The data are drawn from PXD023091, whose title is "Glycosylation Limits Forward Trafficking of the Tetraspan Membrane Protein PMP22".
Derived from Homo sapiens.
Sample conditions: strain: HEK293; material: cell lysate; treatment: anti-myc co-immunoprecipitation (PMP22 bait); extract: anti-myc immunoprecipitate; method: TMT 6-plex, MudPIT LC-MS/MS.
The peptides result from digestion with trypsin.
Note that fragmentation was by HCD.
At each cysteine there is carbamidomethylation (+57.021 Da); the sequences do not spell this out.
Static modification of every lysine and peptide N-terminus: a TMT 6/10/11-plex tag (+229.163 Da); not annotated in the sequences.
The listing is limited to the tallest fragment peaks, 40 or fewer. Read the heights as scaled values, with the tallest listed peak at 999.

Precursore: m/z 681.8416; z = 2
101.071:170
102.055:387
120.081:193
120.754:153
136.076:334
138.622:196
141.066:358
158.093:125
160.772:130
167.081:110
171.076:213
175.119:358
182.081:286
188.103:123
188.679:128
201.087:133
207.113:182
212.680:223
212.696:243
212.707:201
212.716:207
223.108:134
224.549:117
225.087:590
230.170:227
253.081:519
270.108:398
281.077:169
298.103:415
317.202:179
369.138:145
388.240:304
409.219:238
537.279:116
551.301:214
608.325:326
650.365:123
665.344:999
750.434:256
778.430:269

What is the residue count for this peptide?
Number of residues: 11.

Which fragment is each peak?
101.071 imm Q, 136.076 imm Y, 182.081 y1, 230.170 cleaved tag, 317.202 b1, 388.240 b2, 551.301 b3, 608.325 b4, 665.344 b5, 750.434 a6, 778.430 b6

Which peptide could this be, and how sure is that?
SAYGGLQTSSY (high, 99%)

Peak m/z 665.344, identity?
Peak at m/z 665.344, assigned b5: the first 5 residues (SAYGG), charge 1+.

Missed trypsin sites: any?
Zero missed sites.

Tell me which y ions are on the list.
y1.

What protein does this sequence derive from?
Neurofilament light polypeptide (NEFL, P07196), residues 422 to 432.